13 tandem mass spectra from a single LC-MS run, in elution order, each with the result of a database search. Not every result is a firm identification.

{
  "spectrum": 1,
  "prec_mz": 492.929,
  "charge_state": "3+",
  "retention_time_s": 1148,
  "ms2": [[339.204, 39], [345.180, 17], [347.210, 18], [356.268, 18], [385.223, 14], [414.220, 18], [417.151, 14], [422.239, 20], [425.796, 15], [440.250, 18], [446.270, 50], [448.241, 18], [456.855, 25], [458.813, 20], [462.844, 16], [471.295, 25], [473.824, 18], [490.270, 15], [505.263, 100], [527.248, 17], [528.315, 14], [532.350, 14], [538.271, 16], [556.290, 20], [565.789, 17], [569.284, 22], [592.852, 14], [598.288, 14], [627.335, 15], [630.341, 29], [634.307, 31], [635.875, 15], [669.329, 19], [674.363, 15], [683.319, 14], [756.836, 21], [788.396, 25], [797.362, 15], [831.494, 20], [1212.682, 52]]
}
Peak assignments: 448.241 = y(4) | 505.263 = y(5) +G | 634.307 = y(6) +E | 565.789 = y(11)^2+ | 347.210 = b(3) +AFK | 446.270 = b(4) +V | 422.239 = b(8)^2+ | 356.268 = int KVK | 471.295 = int KVKD
Putative peptide: AFKVKDGPEGKEAT 0.90
Calculated mass: 1475.7620 Da
Share of listed intensity explained: 33%
Backbone bonds with an ion: 5 of 13
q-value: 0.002
Observed mass: 1475.765 Da

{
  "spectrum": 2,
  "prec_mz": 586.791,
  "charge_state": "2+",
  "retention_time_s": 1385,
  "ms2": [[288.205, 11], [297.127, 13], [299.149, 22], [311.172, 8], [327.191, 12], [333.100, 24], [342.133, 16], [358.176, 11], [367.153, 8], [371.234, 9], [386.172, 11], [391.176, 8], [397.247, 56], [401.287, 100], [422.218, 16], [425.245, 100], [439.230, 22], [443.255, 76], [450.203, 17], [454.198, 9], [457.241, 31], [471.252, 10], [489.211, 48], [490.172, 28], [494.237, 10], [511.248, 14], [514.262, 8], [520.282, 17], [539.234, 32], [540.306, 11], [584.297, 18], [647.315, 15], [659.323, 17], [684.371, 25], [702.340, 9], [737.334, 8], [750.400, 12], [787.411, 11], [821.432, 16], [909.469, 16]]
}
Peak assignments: 489.211 = y(4) | 659.323 = y(6) +AV | 787.411 = y(7) +K | 386.172 = b(4) | 514.262 = b(5) +K | 684.371 = b(7) +AV | 821.432 = b(8) +H | 358.176 = a(4)
Putative peptide: AANEKAVHADF 0.80; or another sequence or form 0.20
Observed mass: 1171.567 Da

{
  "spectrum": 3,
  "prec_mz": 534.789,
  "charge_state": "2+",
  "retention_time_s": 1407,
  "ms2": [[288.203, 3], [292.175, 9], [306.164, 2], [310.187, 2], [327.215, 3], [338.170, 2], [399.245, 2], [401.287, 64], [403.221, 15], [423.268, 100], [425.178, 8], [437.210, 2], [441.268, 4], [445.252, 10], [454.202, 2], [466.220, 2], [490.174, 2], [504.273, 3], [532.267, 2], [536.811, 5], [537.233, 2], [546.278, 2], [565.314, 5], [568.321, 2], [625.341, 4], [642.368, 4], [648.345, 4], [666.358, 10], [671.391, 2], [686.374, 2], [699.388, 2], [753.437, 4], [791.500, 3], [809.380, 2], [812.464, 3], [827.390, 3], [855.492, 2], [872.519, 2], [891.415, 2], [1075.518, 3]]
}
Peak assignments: 306.164 = y(3) +SSL | 403.221 = y(4) +P | 504.273 = y(5) +T | 827.390 = y(8) +GEH | 565.314 = b(5) | 666.358 = b(6) +T | 809.380 = y(8)-18 | 648.345 = b(6)-18
Putative peptide: KIGEHTPSSL 0.90
Calculated mass: 1067.5611 Da
Share of listed intensity explained: 14%
Backbone bonds with an ion: 4 of 9
Observed mass: 1067.563 Da

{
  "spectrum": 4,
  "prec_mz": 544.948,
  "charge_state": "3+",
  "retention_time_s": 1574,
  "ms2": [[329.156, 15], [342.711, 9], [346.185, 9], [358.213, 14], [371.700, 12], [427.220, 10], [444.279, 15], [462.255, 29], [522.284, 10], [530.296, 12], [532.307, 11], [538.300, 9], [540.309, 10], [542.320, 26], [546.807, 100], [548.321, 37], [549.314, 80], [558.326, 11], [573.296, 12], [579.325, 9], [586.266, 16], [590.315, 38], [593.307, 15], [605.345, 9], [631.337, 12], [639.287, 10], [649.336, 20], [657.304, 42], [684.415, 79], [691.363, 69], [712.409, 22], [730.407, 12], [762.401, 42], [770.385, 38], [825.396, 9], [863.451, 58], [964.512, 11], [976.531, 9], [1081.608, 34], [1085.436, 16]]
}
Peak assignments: 462.255 = y(4) | 590.315 = y(5) +Q | 691.363 = y(6) +T | 346.185 = y(6)^2+ | 762.401 = y(7) +A | 863.451 = y(8) +T | 976.531 = y(9) +I | 586.266 = b(5) | 657.304 = b(6) +A | 329.156 = b(6)^2+ | 770.385 = b(7) +I | 593.307 = b(6)-64 | 639.287 = b(6)-18 | 427.220 = b(8)-18^2+
Putative peptide: M[+15.9949]TTVHAITATQKTVD 0.95; or MTTVH[+15.9949]AITATQKTVD 0.05
The site of the modification is ambiguous.
Calculated mass: 1631.8189 Da
Share of listed intensity explained: 40%
Backbone bonds with an ion: 7 of 14
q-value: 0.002
Observed mass: 1631.822 Da

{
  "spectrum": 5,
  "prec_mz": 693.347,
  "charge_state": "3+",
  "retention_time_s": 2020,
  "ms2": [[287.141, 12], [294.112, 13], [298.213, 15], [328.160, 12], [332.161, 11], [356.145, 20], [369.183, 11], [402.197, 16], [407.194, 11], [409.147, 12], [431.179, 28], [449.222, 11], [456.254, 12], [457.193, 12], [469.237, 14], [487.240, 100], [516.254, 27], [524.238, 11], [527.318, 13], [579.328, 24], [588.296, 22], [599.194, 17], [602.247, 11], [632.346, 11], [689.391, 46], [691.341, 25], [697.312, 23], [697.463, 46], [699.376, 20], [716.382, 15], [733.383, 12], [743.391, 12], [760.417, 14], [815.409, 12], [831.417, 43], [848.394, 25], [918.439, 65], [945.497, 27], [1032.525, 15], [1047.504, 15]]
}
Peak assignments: 487.240 = y(4) | 588.296 = y(5) +T | 716.382 = y(6) +K | 831.417 = y(7) +D | 918.439 = y(8) +S | 632.346 = b(6) | 760.417 = b(7) +Q | 945.497 = b(10) +GGA | 1032.525 = b(11) +S | 469.237 = y(4)-18 | 743.391 = b(7)-17 | 356.145 = int PEE | 457.193 = int TPEE
Putative peptide: IASGFRQGGASQSDKTPEEL 0.90
Calculated mass: 2077.0076 Da
Share of listed intensity explained: 43%
Backbone bonds with an ion: 9 of 19
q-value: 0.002
Observed mass: 2077.019 Da

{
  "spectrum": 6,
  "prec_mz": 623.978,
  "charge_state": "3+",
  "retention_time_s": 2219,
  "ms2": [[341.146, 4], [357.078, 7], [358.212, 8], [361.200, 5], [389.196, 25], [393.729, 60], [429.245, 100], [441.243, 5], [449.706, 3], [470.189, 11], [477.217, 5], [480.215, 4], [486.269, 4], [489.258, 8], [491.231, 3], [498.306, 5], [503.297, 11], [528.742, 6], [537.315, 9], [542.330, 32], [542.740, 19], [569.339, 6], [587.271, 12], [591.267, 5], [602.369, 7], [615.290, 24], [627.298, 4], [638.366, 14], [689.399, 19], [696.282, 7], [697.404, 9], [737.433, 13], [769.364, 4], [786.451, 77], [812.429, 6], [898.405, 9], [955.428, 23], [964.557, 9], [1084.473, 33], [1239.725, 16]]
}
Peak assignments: 429.245 = y(4) | 542.330 = y(5) +I | 689.399 = y(6) +F | 786.451 = y(7) +P | 393.729 = y(7)^2+ | 389.196 = b(4) | 615.290 = b(6) +PE | 769.364 = b(8) +PG | 898.405 = b(9) +E | 449.706 = b(9)^2+ | 955.428 = b(10) +G | 1084.473 = b(11) +E | 542.740 = b(11)^2+ | 591.267 = b(12)^2+ +P | 361.200 = a(4) | 341.146 = int PGEG | 358.212 = int PFI | 470.189 = int PGEGE
Putative peptide: PGPHPEPGEGEPFIPKGQ 0.99
Calculated mass: 1868.9057 Da
Share of listed intensity explained: 73%
Backbone bonds with an ion: 9 of 17
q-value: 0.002
Observed mass: 1868.912 Da

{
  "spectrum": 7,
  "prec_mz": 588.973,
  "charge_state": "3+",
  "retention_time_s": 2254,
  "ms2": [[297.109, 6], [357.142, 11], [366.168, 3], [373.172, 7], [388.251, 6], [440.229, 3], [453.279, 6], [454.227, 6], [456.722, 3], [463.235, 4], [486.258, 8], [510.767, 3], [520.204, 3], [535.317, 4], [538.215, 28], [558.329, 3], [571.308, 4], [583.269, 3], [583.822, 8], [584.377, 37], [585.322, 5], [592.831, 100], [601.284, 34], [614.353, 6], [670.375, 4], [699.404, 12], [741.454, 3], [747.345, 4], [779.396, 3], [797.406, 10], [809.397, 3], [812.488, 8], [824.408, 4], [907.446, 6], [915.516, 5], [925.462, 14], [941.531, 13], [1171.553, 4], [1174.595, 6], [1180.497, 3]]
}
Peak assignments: 297.109 = y(2) +DY | 538.215 = y(5) +PGS | 571.308 = b(5) | 670.375 = b(6) +V | 614.353 = b(11)^2+ | 520.204 = y(5)-18
Putative peptide: ALKEEVTKSIQPGSDY 0.90
Calculated mass: 1763.8941 Da
Share of listed intensity explained: 12%
Backbone bonds with an ion: 4 of 15
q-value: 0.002
Observed mass: 1763.897 Da

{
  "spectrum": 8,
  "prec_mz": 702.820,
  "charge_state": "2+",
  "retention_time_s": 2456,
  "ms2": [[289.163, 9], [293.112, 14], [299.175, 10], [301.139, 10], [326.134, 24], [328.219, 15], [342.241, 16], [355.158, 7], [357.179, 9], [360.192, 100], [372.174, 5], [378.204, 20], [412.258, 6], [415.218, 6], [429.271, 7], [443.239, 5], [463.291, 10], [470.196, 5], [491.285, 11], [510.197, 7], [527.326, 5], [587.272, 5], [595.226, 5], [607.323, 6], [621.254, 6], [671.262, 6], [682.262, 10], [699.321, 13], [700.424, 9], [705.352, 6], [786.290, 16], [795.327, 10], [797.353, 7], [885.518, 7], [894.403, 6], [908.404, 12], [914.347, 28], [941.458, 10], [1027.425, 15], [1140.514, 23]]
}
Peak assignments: 671.262 = y(6) | 786.290 = y(7) +D | 914.347 = y(8) +Q | 1027.425 = y(9) +L | 1140.514 = y(10) +L | 378.204 = b(3) +YTL | 491.285 = b(4) +L | 360.192 = b(3)-18 | 463.291 = a(4) | 357.179 = int LQD | 510.197 = int QDHE
Putative peptide: YTLLQDHEGDVD 0.90
Calculated mass: 1403.6205 Da
Share of listed intensity explained: 49%
Backbone bonds with an ion: 5 of 11
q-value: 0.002
Observed mass: 1403.625 Da

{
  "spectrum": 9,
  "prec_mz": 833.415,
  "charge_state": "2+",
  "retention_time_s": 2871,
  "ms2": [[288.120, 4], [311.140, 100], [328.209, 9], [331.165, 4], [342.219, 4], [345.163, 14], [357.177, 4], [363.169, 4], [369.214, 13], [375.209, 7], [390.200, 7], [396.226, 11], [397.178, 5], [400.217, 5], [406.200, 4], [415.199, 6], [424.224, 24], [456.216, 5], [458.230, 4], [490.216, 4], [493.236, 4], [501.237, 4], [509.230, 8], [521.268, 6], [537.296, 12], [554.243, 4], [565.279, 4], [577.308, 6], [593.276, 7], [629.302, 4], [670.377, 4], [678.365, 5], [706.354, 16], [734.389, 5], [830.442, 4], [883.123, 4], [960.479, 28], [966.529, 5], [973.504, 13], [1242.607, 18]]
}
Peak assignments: 734.389 = y(7) | 960.479 = y(9) +PE | 1242.607 = y(12) +PGQ | 311.140 = b(2) +FY | 424.224 = b(3) +L | 521.268 = b(4) +P | 706.354 = b(6) +GQ | 396.226 = a(3) | 678.365 = a(6)
Putative peptide: FYLPGQPEGIRSSNT 0.90
Calculated mass: 1664.8158 Da
Share of listed intensity explained: 53%
Backbone bonds with an ion: 5 of 14
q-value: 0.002
Observed mass: 1664.815 Da

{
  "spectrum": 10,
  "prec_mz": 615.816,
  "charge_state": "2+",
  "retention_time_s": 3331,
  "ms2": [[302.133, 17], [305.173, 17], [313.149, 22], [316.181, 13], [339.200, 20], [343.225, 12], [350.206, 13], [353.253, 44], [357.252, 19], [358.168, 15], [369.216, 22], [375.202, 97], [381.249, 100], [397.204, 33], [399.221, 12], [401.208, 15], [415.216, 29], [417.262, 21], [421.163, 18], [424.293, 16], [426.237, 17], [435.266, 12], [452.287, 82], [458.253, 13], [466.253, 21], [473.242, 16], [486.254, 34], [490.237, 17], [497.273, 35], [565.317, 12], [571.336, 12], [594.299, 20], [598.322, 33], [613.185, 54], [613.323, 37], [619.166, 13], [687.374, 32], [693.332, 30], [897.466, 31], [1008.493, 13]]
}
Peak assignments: 313.149 = b(3) +SPQ | 426.237 = b(4) +L | 497.273 = b(5) +A | 598.322 = b(6) +T | 897.466 = b(9) +LAD | 1008.493 = b(10)-18
Putative peptide: SPQLATLADEVS 0.90
Calculated mass: 1229.6139 Da
Share of listed intensity explained: 14%
Backbone bonds with an ion: 5 of 11
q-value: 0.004
Observed mass: 1229.617 Da

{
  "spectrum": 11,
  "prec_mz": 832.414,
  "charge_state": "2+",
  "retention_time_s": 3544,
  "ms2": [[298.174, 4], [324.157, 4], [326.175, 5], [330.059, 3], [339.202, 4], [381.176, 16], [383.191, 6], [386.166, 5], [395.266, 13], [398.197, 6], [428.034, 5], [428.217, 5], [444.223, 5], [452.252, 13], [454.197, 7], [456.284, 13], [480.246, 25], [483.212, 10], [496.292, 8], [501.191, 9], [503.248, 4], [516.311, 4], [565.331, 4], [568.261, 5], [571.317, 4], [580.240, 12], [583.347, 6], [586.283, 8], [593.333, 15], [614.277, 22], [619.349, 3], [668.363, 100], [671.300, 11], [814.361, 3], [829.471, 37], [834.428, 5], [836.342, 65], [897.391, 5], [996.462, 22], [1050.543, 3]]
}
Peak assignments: 571.317 = y(6) | 668.363 = y(7) +P | 1050.543 = y(11) | 386.166 = b(4) | 501.191 = b(5) +D | 614.277 = b(6) +L | 671.300 = b(7) +G | 897.391 = b(9) +PE | 996.462 = b(10) +V | 586.283 = a(6) | 324.157 = int PPE | 381.176 = int PPEG | 383.191 = int DLGP | 480.246 = int PPEGV
Putative peptide: AADQDLGPEVPPEGVLG 0.90
Calculated mass: 1662.8101 Da
Share of listed intensity explained: 48%
Backbone bonds with an ion: 7 of 16
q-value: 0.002
Observed mass: 1662.813 Da

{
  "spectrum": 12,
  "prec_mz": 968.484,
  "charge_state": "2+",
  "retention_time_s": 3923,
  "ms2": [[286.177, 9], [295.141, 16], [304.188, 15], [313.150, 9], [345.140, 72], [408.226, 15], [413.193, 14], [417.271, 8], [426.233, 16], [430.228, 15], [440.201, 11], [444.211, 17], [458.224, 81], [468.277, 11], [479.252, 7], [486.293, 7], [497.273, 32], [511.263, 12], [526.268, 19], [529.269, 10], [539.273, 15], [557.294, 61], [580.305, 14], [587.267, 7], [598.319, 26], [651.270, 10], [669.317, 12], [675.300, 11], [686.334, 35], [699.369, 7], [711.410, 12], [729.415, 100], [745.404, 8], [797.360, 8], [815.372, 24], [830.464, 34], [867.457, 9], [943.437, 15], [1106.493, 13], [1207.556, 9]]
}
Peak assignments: 304.188 = y(3) +ATL | 417.271 = y(4) +L | 729.415 = y(7) +PQS | 830.464 = y(8) +T | 345.140 = b(3) +TNE | 458.224 = b(4) +I | 557.294 = b(5) +V | 686.334 = b(6) +E | 815.372 = b(7) +E | 943.437 = b(8) +Q | 1106.493 = b(9) +Y | 1207.556 = b(10) +T | 286.177 = y(3)-18 | 486.293 = y(5)-18 | 711.410 = y(7)-18 | 669.317 = b(6)-17 | 797.360 = b(7)-18 | 430.228 = a(4) | 295.141 = int PQS-18 | 313.150 = int PQS | 426.233 = int PQSL | 497.273 = int PQSLA | 598.319 = int PQSLAT
Putative peptide: TNEIVEEQYTPQSLATL 0.99
Calculated mass: 1934.9473 Da
Share of listed intensity explained: 76%
Backbone bonds with an ion: 10 of 16
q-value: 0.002
Observed mass: 1934.953 Da

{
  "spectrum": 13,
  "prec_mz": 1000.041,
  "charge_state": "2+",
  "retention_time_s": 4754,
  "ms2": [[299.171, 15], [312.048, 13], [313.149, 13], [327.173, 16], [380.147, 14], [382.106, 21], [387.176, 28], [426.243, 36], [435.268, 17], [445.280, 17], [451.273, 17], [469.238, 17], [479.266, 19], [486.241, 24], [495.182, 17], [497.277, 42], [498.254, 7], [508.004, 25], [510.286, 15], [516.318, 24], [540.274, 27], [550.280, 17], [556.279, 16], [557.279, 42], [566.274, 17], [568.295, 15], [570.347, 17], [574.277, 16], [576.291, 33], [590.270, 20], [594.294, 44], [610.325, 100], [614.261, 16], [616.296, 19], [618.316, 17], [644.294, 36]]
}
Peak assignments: 445.280 = y(4) | 516.318 = y(5) +A | 313.149 = b(3) +SPQ | 426.243 = b(4) +L | 497.277 = b(5) +A | 299.171 = y(3)-18 | 479.266 = b(5)-18
Putative peptide: SPQLATLADEVSASLAKQGL 0.90
Calculated mass: 1998.0633 Da
Share of listed intensity explained: 20%
Backbone bonds with an ion: 5 of 19
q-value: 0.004
Observed mass: 1998.067 Da

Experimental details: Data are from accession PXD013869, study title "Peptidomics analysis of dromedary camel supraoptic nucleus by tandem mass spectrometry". The sample was taken from Camelus dromedarius. Recorded for this sample: run type: fraction series; material: supraoptic nucleus; setting: winter; extract: aqueous 2,5-dihydroxybenzoic acid extract, C18 HPLC fraction. Was there a digestion step? No, the peptides were measured without protease treatment. The mass spectrometer was impact HD.